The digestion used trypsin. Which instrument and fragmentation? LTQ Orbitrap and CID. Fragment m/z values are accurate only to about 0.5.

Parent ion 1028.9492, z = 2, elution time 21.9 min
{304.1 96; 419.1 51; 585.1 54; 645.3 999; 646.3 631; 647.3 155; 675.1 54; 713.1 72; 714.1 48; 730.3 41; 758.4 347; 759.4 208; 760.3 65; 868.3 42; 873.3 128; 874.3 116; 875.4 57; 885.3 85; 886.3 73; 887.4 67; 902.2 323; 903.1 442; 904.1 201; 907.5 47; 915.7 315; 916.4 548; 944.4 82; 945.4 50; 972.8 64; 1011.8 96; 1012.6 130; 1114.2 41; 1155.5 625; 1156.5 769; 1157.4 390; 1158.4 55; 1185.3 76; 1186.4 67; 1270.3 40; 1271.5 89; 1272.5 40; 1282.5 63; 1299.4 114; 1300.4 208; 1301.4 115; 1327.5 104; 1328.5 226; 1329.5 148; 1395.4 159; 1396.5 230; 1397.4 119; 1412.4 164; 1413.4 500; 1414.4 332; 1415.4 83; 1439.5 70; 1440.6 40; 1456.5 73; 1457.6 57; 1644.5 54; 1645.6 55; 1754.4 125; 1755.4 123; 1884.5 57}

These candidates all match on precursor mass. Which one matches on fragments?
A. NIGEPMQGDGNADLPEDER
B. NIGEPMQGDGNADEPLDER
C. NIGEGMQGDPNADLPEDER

NIGEGMQGDPNADLPEDER, option C. Per candidate, the matched b and y ions number 10 for A, 8 for B and 14 for C.

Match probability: 0.99
Fragment annotation: y2 304.1, y3 419.1, b6-NH3 585.1, y5 645.3, b7 730.3, y6 758.4, y6 13C 759.4, y7 873.3, b9-NH3 885.3, b9 902.2, y17 2+ 915.7, y8 944.4, y8 13C 945.4, y10 1155.5, a12 1156.5, a13 1271.5, b13-NH3 1282.5, b13 1299.4, y12 1327.5